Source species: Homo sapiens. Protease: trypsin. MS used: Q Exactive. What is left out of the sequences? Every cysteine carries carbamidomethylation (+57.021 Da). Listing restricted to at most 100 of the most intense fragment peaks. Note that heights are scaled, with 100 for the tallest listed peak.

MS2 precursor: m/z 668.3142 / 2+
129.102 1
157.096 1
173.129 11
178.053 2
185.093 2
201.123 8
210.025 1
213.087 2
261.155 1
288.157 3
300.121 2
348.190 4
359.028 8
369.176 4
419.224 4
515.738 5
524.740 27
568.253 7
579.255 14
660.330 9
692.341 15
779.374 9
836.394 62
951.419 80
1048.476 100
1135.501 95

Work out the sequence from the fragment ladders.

Converting the precursor at m/z 668.3142 (2+) to neutral mass gives 1334.614 Da.

From the C-terminus, the y series, with water plus one proton (19.018) as its origin:
y? 261.155: +242.137 = tentatively E + L/I, or K + N, order unknown
y? 348.190: +87.035 = S
y? 419.224: +71.034 = A
y? 579.255: +160.031 = C(+57.02)
y? 692.341: +113.086 = L/I
y? 779.374: +87.033 = S
y? 836.394: +57.020 = G
y? 951.419: +115.025 = D
y? 1048.476: +97.057 = P
y? 1135.501: +87.025 = S
Gap between the last y ion and the whole peptide (MH+): 200.12 = tentatively L/I + S, or T + V, order unknown

b-ion ladder, read starting at the N-terminus, from a single proton (1.007):
b2 201.123: +200.116 = tentatively L/I + S, or T + V, order unknown
b3 288.157: +87.034 = S

Result: [gap 200.116]SPDGSLCAS[gap 242.137], incomplete where a mass is shown. Any L could be I.

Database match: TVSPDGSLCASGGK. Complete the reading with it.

200.116 = TV (calculated 200.116)
242.137 = GGK (calculated 242.138)
Peptide mass: 1334.614 Da (calculated).

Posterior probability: 0.99
Identified fragments: 1048.476 = y11 | 1135.501 = y12 | 951.419 = y10 | 836.394 = y9 | 524.740 = y11++ | 692.341 = y7 | 579.255 = y6 | 173.129 = a2 | 779.374 = y8 | 201.123 = b2 | 568.253 = y12++ | 515.738 = y11-H2O++ | 419.224 = y5 | 348.190 = y4 | 288.157 = b3 | 300.121 = int. SPD | 213.087 = int. PD | 185.093 = int. SP | 261.155 = y3 | 157.096 = int. SP-CO | 129.102 = y1-H2O